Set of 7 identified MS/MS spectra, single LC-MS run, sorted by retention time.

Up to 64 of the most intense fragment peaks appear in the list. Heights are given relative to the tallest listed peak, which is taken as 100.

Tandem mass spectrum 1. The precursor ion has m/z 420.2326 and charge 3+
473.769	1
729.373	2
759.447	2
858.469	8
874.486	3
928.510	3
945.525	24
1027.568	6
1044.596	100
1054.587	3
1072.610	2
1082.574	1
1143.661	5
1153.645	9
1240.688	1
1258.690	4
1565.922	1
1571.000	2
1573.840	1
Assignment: DVVAKRTRQW [0.99]
Modified residues: none
Formula: C55H91N19O15
Fragment matches:
473.769	1	unknown
729.373	2	y5-NH3
759.447	2	unknown
858.469	8	unknown
874.486	3	y6
928.510	3	y7-NH3
945.525	24	y7
1027.568	6	y8-NH3
1044.596	100	y8
1054.587	3	b9
1072.610	2	unknown
1082.574	1	unknown
1143.661	5	y9
1153.645	9	unknown
1240.688	1	unknown
1258.690	4	precursor
1565.922	1	unknown
1571.000	2	unknown
1573.840	1	unknown

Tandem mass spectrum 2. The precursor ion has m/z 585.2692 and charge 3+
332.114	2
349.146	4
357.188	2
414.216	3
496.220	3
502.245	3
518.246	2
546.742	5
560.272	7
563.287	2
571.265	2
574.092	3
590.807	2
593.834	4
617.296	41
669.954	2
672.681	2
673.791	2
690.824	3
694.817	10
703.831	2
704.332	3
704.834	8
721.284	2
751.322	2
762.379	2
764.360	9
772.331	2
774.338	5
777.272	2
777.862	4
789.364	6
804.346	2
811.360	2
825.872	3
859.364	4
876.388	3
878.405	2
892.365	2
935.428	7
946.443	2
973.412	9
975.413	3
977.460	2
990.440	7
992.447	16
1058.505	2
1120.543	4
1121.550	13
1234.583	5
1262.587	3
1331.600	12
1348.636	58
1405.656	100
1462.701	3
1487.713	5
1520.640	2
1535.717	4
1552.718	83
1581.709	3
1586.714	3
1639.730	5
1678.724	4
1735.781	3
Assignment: SNFGPMKGGNFGGRSSGP [0.99]
Modified residues: none
Formula: C74H112N24O24S
Fragment matches:
332.114	2	unknown
349.146	4	b3
357.188	2	int(PMK)
414.216	3	int(GPMK)
496.220	3	unknown
502.245	3	unknown
518.246	2	y16^3
546.742	5	unknown
560.272	7	y6
563.287	2	unknown
571.265	2	unknown
574.092	3	unknown
590.807	2	unknown
593.834	4	unknown
617.296	41	y7
669.954	2	unknown
672.681	2	unknown
673.791	2	unknown
690.824	3	unknown
694.817	10	y15-NH3^2
703.831	2	unknown
704.332	3	b14^2
704.834	8	unknown
721.284	2	unknown
751.322	2	unknown
762.379	2	unknown
764.360	9	y8
772.331	2	unknown
774.338	5	unknown
777.272	2	unknown
777.862	4	unknown
789.364	6	unknown
804.346	2	unknown
811.360	2	b17-NH3^2
825.872	3	unknown
859.364	4	b9-NH3
876.388	3	b9
878.405	2	y9
892.365	2	unknown
935.428	7	y10
946.443	2	unknown
973.412	9	b10-NH3
975.413	3	y11-NH3
977.460	2	unknown
990.440	7	b10
992.447	16	y11
1058.505	2	unknown
1120.543	4	y12
1121.550	13	unknown
1234.583	5	unknown
1262.587	3	unknown
1331.600	12	y14-NH3
1348.636	58	y14
1405.656	100	y15
1462.701	3	unknown
1487.713	5	unknown
1520.640	2	unknown
1535.717	4	unknown
1552.718	83	y16
1581.709	3	b16
1586.714	3	unknown
1639.730	5	unknown
1678.724	4	unknown
1735.781	3	unknown

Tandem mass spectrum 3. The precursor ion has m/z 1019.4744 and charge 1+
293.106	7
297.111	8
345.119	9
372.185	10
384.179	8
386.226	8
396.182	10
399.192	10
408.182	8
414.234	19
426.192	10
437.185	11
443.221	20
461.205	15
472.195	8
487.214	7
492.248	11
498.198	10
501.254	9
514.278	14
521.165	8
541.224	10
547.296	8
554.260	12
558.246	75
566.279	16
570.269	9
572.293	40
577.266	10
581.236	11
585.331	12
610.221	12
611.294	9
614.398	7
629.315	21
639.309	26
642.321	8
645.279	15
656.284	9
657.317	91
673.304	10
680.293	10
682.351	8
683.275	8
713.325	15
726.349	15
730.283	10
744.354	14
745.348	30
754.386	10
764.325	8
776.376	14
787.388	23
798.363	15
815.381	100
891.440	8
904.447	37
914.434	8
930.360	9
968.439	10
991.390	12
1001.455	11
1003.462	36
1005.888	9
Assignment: DQKADVSAW [0.99]
Modified residues: none
Formula: C44H66N12O16
Fragment matches:
293.106	7	unknown
297.111	8	unknown
345.119	9	unknown
372.185	10	b3
384.179	8	unknown
386.226	8	unknown
396.182	10	unknown
399.192	10	unknown
408.182	8	unknown
414.234	19	int(KADV)
426.192	10	b4-NH3
437.185	11	unknown
443.221	20	b4
461.205	15	unknown
472.195	8	unknown
487.214	7	unknown
492.248	11	unknown
498.198	10	unknown
501.254	9	unknown
514.278	14	unknown
521.165	8	unknown
541.224	10	b5-NH3
547.296	8	unknown
554.260	12	unknown
558.246	75	b5
566.279	16	unknown
570.269	9	unknown
572.293	40	unknown
577.266	10	y5
581.236	11	unknown
585.331	12	unknown
610.221	12	unknown
611.294	9	unknown
614.398	7	unknown
629.315	21	a6
639.309	26	b6-H2O
642.321	8	unknown
645.279	15	unknown
656.284	9	unknown
657.317	91	b6
673.304	10	unknown
680.293	10	unknown
682.351	8	unknown
683.275	8	unknown
713.325	15	unknown
726.349	15	b7-H2O
730.283	10	unknown
744.354	14	b7
745.348	30	unknown
754.386	10	unknown
764.325	8	unknown
776.376	14	y7
787.388	23	a8
798.363	15	b8-NH3
815.381	100	b8
891.440	8	unknown
904.447	37	y8
914.434	8	unknown
930.360	9	unknown
968.439	10	unknown
991.390	12	unknown
1001.455	11	precursor-H2O
1003.462	36	unknown
1005.888	9	unknown

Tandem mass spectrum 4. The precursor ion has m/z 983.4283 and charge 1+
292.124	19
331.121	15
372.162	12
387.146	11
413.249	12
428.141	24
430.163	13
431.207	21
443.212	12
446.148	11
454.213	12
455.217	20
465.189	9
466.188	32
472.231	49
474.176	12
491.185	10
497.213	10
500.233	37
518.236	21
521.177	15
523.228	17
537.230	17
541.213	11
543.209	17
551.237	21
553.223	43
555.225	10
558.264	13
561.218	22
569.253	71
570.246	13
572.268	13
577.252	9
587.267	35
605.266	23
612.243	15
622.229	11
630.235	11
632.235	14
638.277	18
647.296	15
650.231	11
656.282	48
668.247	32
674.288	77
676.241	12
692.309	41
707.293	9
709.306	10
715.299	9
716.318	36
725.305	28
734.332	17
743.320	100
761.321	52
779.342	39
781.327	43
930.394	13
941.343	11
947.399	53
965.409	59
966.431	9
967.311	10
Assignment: TTIDSSSSW [0.99]
Modified residues: none
Formula: C41H62N10O18
Fragment matches:
292.124	19	y2
331.121	15	unknown
372.162	12	unknown
387.146	11	unknown
413.249	12	unknown
428.141	24	unknown
430.163	13	unknown
431.207	21	b4
443.212	12	unknown
446.148	11	unknown
454.213	12	unknown
455.217	20	unknown
465.189	9	unknown
466.188	32	y4
472.231	49	unknown
474.176	12	unknown
491.185	10	unknown
497.213	10	unknown
500.233	37	b5-H2O
518.236	21	b5
521.177	15	unknown
523.228	17	unknown
537.230	17	unknown
541.213	11	unknown
543.209	17	unknown
551.237	21	unknown
553.223	43	y5
555.225	10	unknown
558.264	13	unknown
561.218	22	unknown
569.253	71	unknown
570.246	13	unknown
572.268	13	unknown
577.252	9	unknown
587.267	35	b6-H2O
605.266	23	b6
612.243	15	unknown
622.229	11	unknown
630.235	11	unknown
632.235	14	unknown
638.277	18	unknown
647.296	15	unknown
650.231	11	y6-H2O
656.282	48	unknown
668.247	32	y6
674.288	77	b7-H2O
676.241	12	unknown
692.309	41	b7
707.293	9	unknown
709.306	10	unknown
715.299	9	unknown
716.318	36	unknown
725.305	28	unknown
734.332	17	unknown
743.320	100	unknown
761.321	52	b8-H2O
779.342	39	b8
781.327	43	y7
930.394	13	unknown
941.343	11	unknown
947.399	53	unknown
965.409	59	precursor-H2O
966.431	9	precursor-NH3
967.311	10	unknown

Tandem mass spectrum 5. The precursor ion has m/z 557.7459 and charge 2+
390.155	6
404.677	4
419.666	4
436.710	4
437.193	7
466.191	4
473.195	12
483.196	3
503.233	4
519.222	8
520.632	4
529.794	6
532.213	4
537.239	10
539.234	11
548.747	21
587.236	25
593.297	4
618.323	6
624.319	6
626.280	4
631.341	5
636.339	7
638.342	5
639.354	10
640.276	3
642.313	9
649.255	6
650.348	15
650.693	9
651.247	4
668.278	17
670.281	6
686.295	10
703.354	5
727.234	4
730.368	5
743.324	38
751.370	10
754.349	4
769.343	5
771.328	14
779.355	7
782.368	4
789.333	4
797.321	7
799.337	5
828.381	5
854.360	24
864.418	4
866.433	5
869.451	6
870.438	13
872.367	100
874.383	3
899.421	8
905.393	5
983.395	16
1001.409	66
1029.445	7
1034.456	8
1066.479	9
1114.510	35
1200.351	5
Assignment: IEEGVNHMW [0.99]
Modified residues: none
Formula: C49H71N13O15S
Fragment matches:
390.155	6	unknown
404.677	4	unknown
419.666	4	unknown
436.710	4	unknown
437.193	7	unknown
466.191	4	unknown
473.195	12	y3
483.196	3	unknown
503.233	4	unknown
519.222	8	unknown
520.632	4	unknown
529.794	6	unknown
532.213	4	unknown
537.239	10	unknown
539.234	11	unknown
548.747	21	precursor-H2O^2
587.236	25	y4
593.297	4	unknown
618.323	6	unknown
624.319	6	unknown
626.280	4	unknown
631.341	5	unknown
636.339	7	unknown
638.342	5	unknown
639.354	10	unknown
640.276	3	unknown
642.313	9	b6
649.255	6	unknown
650.348	15	unknown
650.693	9	unknown
651.247	4	unknown
668.278	17	unknown
670.281	6	unknown
686.295	10	y5
703.354	5	unknown
727.234	4	unknown
730.368	5	unknown
743.324	38	y6
751.370	10	a7
754.349	4	unknown
769.343	5	unknown
771.328	14	unknown
779.355	7	b7
782.368	4	unknown
789.333	4	unknown
797.321	7	unknown
799.337	5	unknown
828.381	5	unknown
854.360	24	y7-H2O
864.418	4	unknown
866.433	5	unknown
869.451	6	unknown
870.438	13	unknown
872.367	100	y7
874.383	3	unknown
899.421	8	unknown
905.393	5	unknown
983.395	16	y8-H2O
1001.409	66	y8
1029.445	7	unknown
1034.456	8	unknown
1066.479	9	unknown
1114.510	35	unknown
1200.351	5	unknown

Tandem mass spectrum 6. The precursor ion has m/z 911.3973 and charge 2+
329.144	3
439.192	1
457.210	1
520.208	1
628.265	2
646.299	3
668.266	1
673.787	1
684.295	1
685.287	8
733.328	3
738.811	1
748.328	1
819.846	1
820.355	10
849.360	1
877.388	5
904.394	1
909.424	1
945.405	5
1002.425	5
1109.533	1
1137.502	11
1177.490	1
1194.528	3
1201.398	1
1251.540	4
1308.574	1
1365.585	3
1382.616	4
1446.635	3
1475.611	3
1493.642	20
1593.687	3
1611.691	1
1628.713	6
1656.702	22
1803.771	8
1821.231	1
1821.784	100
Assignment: GGNFGGRSSGPYGGGGQYF [0.99]
Modified residues: none
Formula: C80H108N24O26
Fragment matches:
329.144	3	y2
439.192	1	b10^2
457.210	1	y3
520.208	1	unknown
628.265	2	y6
646.299	3	b7
668.266	1	y7-NH3
673.787	1	unknown
684.295	1	unknown
685.287	8	y7
733.328	3	b8
738.811	1	b17-NH3^2
748.328	1	unknown
819.846	1	b18-H2O^2
820.355	10	b9
849.360	1	unknown
877.388	5	b10
904.394	1	unknown
909.424	1	unknown
945.405	5	y9
1002.425	5	y10
1109.533	1	unknown
1137.502	11	b12
1177.490	1	b13-NH3
1194.528	3	b13
1201.398	1	unknown
1251.540	4	b14
1308.574	1	b15
1365.585	3	b16
1382.616	4	unknown
1446.635	3	y15
1475.611	3	b17-H2O
1493.642	20	b17
1593.687	3	y16
1611.691	1	unknown
1628.713	6	a18
1656.702	22	b18
1803.771	8	unknown
1821.231	1	unknown
1821.784	100	precursor

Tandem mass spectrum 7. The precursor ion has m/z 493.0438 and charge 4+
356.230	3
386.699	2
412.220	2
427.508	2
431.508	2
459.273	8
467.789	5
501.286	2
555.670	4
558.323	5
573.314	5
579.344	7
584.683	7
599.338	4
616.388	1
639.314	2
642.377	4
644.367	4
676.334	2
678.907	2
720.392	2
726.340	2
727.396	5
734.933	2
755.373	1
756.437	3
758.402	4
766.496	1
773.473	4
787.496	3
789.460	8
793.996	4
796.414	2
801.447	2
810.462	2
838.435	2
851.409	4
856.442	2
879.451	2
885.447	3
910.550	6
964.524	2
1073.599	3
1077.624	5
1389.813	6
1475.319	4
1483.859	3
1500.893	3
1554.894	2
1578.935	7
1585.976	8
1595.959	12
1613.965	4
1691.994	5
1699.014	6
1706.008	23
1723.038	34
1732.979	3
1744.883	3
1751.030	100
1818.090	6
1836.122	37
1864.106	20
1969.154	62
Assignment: RRAKFKFPGRQKIHIS [0.90]
Modified residues: none
Formula: C90H149N31O19
Fragment matches:
356.230	3	unknown
386.699	2	unknown
412.220	2	unknown
427.508	2	unknown
431.508	2	unknown
459.273	8	b7-NH3^2
467.789	5	b7^2
501.286	2	unknown
555.670	4	unknown
558.323	5	unknown
573.314	5	unknown
579.344	7	y5-H2O
584.683	7	unknown
599.338	4	unknown
616.388	1	unknown
639.314	2	unknown
642.377	4	b5-NH3
644.367	4	unknown
676.334	2	unknown
678.907	2	unknown
720.392	2	unknown
726.340	2	unknown
727.396	5	unknown
734.933	2	unknown
755.373	1	unknown
756.437	3	unknown
758.402	4	unknown
766.496	1	unknown
773.473	4	unknown
787.496	3	b6
789.460	8	unknown
793.996	4	unknown
796.414	2	unknown
801.447	2	unknown
810.462	2	unknown
838.435	2	unknown
851.409	4	unknown
856.442	2	unknown
879.451	2	unknown
885.447	3	unknown
910.550	6	unknown
964.524	2	unknown
1073.599	3	unknown
1077.624	5	unknown
1389.813	6	unknown
1475.319	4	unknown
1483.859	3	b12-NH3
1500.893	3	b12
1554.894	2	unknown
1578.935	7	unknown
1585.976	8	a13
1595.959	12	b13-H2O
1613.965	4	b13
1691.994	5	unknown
1699.014	6	unknown
1706.008	23	unknown
1723.038	34	a14
1732.979	3	b14-H2O
1744.883	3	unknown
1751.030	100	b14
1818.090	6	unknown
1836.122	37	a15
1864.106	20	b15
1969.154	62	precursor

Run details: Taxon: Homo sapiens. Recorded for this sample: material: pleural effusion cells; clinical group: epithelioid malignant pleural mesothelioma; extract: HLA class I peptides (W6/32 immunoprecipitation). Keep in mind that nobody digested this sample with a protease before measuring it. Instrument | Bruker Daltonics timsTOF series.